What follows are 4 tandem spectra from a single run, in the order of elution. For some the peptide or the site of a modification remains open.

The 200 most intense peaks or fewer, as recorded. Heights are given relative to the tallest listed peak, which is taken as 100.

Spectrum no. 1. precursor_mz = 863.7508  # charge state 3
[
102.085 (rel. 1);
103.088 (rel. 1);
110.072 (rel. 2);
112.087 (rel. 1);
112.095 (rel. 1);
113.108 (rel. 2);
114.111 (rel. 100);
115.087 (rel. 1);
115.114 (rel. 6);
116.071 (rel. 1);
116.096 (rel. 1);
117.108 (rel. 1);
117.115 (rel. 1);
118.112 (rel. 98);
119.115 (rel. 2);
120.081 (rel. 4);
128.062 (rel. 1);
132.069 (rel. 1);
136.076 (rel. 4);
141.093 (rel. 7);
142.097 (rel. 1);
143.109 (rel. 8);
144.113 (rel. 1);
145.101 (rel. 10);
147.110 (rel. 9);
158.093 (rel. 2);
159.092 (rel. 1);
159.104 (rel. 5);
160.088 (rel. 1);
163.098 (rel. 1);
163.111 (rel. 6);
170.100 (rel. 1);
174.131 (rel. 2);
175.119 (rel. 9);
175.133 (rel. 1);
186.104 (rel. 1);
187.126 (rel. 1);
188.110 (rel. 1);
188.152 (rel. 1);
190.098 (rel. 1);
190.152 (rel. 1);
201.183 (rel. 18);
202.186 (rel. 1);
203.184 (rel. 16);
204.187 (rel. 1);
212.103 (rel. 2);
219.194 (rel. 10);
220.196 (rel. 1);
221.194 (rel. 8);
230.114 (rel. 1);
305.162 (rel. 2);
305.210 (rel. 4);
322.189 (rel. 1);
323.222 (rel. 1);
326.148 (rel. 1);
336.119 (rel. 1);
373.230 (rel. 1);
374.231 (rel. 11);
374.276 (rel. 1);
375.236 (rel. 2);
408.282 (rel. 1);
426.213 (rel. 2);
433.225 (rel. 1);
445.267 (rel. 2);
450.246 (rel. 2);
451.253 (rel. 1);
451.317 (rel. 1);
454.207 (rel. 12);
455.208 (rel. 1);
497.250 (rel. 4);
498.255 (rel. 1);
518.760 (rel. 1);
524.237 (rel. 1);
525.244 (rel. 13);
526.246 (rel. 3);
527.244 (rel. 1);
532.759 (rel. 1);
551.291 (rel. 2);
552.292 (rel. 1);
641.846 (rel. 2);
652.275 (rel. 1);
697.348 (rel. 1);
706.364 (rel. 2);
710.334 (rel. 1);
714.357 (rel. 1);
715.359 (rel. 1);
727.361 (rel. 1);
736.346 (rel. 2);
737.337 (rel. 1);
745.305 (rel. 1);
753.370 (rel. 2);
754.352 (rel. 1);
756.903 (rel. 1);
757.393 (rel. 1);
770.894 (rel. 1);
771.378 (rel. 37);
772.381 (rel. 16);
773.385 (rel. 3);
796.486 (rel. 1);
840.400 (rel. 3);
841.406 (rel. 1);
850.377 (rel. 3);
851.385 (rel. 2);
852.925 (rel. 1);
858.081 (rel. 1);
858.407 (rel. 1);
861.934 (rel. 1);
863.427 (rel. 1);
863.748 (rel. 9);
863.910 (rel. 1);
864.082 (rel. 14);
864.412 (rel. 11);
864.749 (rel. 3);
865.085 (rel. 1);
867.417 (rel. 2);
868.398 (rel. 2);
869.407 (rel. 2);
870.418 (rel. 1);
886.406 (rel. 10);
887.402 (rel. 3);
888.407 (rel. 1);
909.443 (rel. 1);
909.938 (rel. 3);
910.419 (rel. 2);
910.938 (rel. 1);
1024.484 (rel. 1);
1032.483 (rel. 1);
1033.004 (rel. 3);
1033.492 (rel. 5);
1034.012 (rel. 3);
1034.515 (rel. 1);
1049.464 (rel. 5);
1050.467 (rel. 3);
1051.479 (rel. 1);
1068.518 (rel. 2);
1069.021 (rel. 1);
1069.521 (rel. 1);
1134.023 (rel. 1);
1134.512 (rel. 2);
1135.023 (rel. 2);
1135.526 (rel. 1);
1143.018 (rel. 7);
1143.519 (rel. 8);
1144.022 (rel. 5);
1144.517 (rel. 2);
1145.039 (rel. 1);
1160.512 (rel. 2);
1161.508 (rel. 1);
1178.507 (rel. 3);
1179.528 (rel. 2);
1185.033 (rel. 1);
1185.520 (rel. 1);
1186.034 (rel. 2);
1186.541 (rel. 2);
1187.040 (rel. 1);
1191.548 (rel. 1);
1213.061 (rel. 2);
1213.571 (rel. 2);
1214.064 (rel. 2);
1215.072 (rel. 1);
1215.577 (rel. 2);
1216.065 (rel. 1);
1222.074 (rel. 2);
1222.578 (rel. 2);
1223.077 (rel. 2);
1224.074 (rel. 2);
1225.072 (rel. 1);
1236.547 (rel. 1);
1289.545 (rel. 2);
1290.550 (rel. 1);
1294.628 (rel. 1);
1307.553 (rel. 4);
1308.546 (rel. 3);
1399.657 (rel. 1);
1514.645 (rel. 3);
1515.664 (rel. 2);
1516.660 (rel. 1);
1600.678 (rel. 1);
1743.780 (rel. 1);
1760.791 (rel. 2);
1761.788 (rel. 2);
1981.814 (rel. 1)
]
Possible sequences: {"[+304.2054]-C[+45.9877]APNNK[+304.2054]EEYN[+0.9840]GYTGAFR": "90%"}
Peak annotations: reporter ion (114.111), reporter ion (118.112), y7 (771.378), y7 M+1 (772.381), precursor 3+ M+1 (864.082), b2 (525.244), b1 (454.207), precursor 3+ M+2 (864.412), y8 (886.406), precursor 3+ (863.748), y1 (175.119), reporter ion (115.114), y9 (1049.464), Y immonium (136.076), a2 (497.250), cleaved tag (305.210), y11 (1307.553), y15 2+ (1033.004), y8 M+1 (887.402), precursor 3+ M+3 (864.749), b10 2+ (909.938), y7 M+2 (773.385), y10 (1178.507), y9 M+1 (1050.467), b5 (850.377), y11 M+1 (1308.546), b2 M+1 (526.246), y2-NH3 (305.162), y5 (551.291), y4 (450.246), y8-H2O (868.398), b15 2+ (1134.512), y1-NH3 (158.093), b6 2+ (641.846), reporter ion (119.115), b4 (736.346), b7 2+ (706.364), y11-H2O (1289.545), b5 M+1 (851.385), int PN (212.103), b15 2+ M+1 (1135.023), y7-H2O (753.370), y10-H2O (1160.512), y16 2+ (1068.518), reporter ion (113.108), y8-H2O M+1 (869.407), a1 (426.213), b15 2+ M+2 (1135.526), y16 2+ M+1 (1069.021), reporter ion (117.115), y10-H2O M+1 (1161.508), y7-NH3 (754.352), b1 M+1 (455.208), y6 (714.357), reporter ion (117.108), precursor-NH3 3+ (858.081), y8 M+2 (888.407), b8 2+ (770.894), y2 (322.189), R-NH3 immonium (112.087), y9 M+2 (1051.479), a2 M+1 (498.255), y11-H2O M+1 (1290.550), y15-NH3 2+ (1024.484), y16 2+ M+2 (1069.521), y12-NH3 2+ (861.934), y6 M+1 (715.359), int PNN (326.148), int YN[+0.9840]G (336.119), y4-NH3 (433.225), y5 M+1 (552.292), int TGA (230.114), y4 M+1 (451.253)

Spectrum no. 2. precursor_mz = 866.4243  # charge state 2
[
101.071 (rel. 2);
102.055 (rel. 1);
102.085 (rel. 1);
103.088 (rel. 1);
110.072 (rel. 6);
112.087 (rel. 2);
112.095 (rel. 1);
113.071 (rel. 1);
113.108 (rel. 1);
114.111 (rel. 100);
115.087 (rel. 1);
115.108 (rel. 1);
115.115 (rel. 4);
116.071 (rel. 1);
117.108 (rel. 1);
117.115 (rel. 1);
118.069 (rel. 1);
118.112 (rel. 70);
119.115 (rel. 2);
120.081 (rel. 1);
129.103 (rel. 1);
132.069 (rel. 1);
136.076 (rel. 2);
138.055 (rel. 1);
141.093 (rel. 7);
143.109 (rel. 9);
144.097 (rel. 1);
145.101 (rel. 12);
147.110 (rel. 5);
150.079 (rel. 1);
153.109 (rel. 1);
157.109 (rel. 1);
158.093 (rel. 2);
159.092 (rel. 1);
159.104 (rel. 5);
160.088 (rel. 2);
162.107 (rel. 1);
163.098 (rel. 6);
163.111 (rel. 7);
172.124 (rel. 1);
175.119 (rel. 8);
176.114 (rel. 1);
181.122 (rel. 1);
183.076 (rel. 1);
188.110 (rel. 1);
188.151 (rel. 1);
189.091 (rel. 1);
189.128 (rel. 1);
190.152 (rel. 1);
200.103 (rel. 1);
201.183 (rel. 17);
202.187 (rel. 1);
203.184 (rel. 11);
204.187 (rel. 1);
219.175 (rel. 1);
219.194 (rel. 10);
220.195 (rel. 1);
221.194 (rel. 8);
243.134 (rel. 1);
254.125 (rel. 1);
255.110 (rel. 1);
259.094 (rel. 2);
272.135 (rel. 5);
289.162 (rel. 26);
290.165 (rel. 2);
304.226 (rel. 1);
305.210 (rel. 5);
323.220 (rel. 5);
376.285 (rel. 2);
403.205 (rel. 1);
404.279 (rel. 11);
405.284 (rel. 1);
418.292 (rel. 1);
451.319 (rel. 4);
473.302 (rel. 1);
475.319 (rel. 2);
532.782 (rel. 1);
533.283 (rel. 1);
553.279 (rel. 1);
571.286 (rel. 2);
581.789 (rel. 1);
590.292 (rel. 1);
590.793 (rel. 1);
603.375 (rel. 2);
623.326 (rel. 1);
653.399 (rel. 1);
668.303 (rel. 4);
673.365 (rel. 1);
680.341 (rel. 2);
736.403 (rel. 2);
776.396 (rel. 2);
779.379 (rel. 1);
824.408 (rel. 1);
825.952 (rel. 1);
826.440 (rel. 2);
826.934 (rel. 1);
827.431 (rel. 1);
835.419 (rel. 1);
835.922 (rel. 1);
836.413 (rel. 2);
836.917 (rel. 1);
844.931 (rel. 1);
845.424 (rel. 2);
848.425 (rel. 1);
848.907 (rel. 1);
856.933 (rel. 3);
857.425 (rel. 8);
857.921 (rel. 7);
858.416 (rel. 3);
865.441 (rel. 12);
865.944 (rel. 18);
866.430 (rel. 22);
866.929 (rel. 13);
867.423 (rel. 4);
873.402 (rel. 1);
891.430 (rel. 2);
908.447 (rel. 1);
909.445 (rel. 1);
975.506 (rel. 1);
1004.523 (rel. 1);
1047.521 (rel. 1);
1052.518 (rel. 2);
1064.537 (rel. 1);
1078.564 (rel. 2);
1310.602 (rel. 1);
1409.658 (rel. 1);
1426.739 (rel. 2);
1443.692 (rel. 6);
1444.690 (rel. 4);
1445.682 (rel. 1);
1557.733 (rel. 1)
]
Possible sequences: {"[+304.2054]-VC[+45.9877]N[+0.9840]RVEYLN[+0.9840]NR": "65%"}
Peak annotations: reporter ion (114.111), reporter ion (118.112), y2 (289.162), precursor 2+ (866.430), precursor 2+ M+1 (866.929), b1 (404.279), y1 (175.119), precursor-H2O 2+ (857.425), precursor-H2O 2+ M+1 (857.921), b9 (1443.692), y2-NH3 (272.135), cleaved tag (305.210), reporter ion (115.115), precursor 2+ M+2 (867.423), b3 (668.303), b9 M+1 (1444.690), precursor-H2O 2+ M+2 (858.416), R-NH3 immonium (112.087), Y immonium (136.076), y2 M+1 (290.165), a1 (376.285), y5 (680.341), y1-NH3 (158.093), b6 (1052.518), reporter ion (119.115), y7-NH3 (891.430), y8-NH3 (1047.521), y7 M+1 (909.445), b2 (553.279), reporter ion (117.108), b1 M+1 (405.284), b4 (824.408), reporter ion (113.108), y7 (908.447), y9 2+ (590.292), y8 (1064.537), y9 2+ M+1 (590.793), b10 (1557.733), y8 2+ (532.782), reporter ion (117.115), y8 2+ M+1 (533.283), reporter ion (115.108), b9 M+2 (1445.682), b10 2+ (779.379), E immonium (102.055), y1-H2O (157.109)

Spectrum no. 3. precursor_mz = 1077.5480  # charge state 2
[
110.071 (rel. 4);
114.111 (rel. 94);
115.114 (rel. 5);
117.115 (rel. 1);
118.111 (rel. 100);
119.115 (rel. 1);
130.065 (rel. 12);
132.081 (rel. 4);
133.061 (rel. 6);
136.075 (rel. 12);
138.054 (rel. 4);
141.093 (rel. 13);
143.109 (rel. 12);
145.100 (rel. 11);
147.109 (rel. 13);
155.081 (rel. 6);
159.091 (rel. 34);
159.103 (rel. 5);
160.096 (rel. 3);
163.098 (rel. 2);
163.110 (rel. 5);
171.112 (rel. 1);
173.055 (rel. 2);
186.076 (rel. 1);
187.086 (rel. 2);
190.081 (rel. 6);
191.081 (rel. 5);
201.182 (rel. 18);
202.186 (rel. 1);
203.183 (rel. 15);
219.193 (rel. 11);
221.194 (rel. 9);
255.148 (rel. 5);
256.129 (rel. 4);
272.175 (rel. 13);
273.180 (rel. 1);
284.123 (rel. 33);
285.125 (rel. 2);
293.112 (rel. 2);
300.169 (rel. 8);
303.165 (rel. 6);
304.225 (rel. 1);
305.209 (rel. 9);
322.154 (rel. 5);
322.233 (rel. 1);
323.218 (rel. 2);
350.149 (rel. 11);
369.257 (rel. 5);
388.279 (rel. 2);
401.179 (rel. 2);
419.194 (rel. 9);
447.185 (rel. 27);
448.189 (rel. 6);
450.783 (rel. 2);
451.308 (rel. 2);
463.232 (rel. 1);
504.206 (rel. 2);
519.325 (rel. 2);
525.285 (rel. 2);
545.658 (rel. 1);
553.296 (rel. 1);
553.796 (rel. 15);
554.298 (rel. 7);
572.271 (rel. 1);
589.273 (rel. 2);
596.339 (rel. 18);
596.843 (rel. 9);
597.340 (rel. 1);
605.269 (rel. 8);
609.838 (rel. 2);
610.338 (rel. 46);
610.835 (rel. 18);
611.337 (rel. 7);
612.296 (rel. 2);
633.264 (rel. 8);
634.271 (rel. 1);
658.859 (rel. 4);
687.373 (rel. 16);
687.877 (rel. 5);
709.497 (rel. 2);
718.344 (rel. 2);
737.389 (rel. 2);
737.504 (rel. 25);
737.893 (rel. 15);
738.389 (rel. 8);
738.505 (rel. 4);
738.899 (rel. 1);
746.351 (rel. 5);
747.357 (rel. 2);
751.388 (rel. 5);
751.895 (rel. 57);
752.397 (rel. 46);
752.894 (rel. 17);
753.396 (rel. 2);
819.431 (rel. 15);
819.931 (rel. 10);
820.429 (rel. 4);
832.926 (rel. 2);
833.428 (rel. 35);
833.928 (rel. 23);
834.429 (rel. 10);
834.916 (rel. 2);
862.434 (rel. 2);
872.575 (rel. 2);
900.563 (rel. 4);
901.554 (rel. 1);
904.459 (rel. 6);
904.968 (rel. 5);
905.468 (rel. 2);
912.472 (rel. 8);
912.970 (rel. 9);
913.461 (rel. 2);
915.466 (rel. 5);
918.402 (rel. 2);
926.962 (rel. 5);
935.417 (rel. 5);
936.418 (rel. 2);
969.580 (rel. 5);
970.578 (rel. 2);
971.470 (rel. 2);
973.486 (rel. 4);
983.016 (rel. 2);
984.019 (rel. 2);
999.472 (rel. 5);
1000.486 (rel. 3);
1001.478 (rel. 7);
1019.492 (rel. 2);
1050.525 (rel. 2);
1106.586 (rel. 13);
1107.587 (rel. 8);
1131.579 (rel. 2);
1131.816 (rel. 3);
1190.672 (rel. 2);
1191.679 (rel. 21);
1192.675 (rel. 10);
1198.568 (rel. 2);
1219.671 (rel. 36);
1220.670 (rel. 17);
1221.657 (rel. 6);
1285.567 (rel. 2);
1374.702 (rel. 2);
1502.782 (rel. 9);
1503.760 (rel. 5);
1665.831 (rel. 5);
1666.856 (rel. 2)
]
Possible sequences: {"[+304.2054]-K[+304.2054]YC[+45.9877]GLPGEYWLGN": "90%"}
Peak annotations: reporter ion (118.111), reporter ion (114.111), b8 2+ (751.895), b8 2+ M+1 (752.397), b5 (1219.671), b9 2+ (833.428), W immonium (159.091), int PGE (284.123), int PGEY (447.185), b1 (737.504), b9 2+ M+1 (833.928), a5 (1191.679), b5 M+1 (1220.670), b8 2+ M+2 (752.894), b7 2+ (687.373), b4 (1106.586), Y immonium (136.075), b9 2+ M+2 (834.429), a5 M+1 (1192.675), cleaved tag (305.209), b8 (1502.782), int PGEYW (633.264), b4 M+1 (1107.587), int PGEY M+1 (448.189), y2 (190.081), y1 (133.061), y3 (303.165), b7 2+ M+1 (687.877), b9 (1665.831), y8 (935.417), reporter ion (115.114), b2 (900.563), b1 M+1 (738.505), b6 2+ (658.859), W immonium M+1 (160.096), y8-NH3 (918.402), y8 M+1 (936.418), y2-NH3 (173.055), int PGE M+1 (285.125), b11 2+ (983.016), b8 2+ M+3 (753.396), a2 (872.575), reporter ion (119.115), int YWL (463.232), reporter ion (117.115), int PGEYW M+1 (634.271)

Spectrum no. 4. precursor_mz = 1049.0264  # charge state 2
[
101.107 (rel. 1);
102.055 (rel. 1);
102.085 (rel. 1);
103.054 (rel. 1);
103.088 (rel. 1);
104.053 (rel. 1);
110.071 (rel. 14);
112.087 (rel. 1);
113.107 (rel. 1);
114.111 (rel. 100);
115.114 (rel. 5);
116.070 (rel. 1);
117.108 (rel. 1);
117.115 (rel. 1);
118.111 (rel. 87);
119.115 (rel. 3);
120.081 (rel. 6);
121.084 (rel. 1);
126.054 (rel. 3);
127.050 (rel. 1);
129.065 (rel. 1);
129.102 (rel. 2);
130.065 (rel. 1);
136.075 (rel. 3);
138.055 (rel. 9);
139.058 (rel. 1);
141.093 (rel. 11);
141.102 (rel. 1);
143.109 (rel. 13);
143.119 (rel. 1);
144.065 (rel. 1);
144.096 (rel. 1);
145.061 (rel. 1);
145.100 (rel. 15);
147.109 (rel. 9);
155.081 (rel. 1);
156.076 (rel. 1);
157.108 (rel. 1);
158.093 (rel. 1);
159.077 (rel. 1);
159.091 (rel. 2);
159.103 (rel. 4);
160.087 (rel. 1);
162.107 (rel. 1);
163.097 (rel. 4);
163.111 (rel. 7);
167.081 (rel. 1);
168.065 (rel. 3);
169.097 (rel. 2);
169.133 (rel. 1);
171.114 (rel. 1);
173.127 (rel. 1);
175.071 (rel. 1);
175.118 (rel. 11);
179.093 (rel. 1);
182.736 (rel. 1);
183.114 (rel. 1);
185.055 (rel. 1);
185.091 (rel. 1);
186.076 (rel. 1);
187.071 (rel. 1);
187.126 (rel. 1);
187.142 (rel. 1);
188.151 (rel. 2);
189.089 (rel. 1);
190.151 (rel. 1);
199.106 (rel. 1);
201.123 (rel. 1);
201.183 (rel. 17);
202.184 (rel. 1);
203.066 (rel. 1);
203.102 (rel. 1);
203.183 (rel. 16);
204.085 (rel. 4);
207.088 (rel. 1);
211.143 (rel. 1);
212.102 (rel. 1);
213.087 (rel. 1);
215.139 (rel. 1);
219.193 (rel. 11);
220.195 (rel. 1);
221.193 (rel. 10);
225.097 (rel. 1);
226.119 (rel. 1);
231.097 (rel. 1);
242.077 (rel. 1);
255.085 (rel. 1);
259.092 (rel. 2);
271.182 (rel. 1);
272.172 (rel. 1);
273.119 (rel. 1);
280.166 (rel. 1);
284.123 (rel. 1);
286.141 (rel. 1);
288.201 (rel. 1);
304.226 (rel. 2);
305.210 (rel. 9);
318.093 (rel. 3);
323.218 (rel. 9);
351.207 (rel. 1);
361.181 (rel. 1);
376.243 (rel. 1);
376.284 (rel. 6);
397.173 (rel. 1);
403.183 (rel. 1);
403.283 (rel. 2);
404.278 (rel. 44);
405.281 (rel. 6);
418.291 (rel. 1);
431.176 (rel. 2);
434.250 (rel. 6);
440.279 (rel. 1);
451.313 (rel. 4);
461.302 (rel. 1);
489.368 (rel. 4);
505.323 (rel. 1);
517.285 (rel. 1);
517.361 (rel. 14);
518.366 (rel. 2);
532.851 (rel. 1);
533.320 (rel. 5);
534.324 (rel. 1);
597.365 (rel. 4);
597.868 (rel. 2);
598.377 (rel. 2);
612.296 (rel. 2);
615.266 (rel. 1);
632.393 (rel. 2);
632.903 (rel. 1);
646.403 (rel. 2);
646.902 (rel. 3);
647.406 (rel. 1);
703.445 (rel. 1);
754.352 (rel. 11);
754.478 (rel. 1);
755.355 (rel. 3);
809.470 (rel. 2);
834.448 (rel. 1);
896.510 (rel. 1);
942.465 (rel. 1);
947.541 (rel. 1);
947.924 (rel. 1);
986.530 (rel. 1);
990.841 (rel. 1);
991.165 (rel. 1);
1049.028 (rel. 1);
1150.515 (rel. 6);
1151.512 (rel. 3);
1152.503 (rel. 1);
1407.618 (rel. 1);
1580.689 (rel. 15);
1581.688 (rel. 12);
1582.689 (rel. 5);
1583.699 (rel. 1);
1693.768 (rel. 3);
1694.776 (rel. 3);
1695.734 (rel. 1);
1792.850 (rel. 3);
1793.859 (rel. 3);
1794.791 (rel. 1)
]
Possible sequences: {"[+304.2054]-VIPAC[+45.9877]LPSPN[+0.9840]YMVADR": "45%"}
Peak annotations: reporter ion (114.111), reporter ion (118.111), b1 (404.278), y14 (1580.689), b2 (517.361), y14 M+1 (1581.688), y1 (175.118), y6 (754.352), cleaved tag (305.210), a1 (376.284), y10 (1150.515), b1 M+1 (405.281), y14 M+2 (1582.689), reporter ion (115.114), a2 (489.368), int PAC[+45.9877] (318.093), y15 M+1 (1694.776), y15 (1693.768), Y immonium (136.075), y10 M+1 (1151.512), y6 M+1 (755.355), reporter ion (119.115), b2 M+1 (518.366), int IPAC[+45.9877] (431.176), reporter ion (117.115), reporter ion (117.108), y14 M+3 (1583.699), b6 (947.541), b5 (834.448), precursor 2+ (1049.028), R-NH3 immonium (112.087), M immonium (104.053), reporter ion (113.107), y1-NH3 (158.093), y3 (361.181), int PSPN[+0.9840] (397.173), y2-NH3 (273.119), int VAD (286.141), y1-H2O (157.108)

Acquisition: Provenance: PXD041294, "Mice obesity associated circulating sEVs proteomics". Conditions of this sample: organism: Mus musculus; strain: C57BL/6; material: circulating small extracellular vesicles from blood; extract: ultracentrifugation-purified small extracellular vesicles, tryptic peptides; diet: control diet and high fat diet samples mixed (iTRAQ). The digestion used trypsin. These spectra were measured on Q Exactive.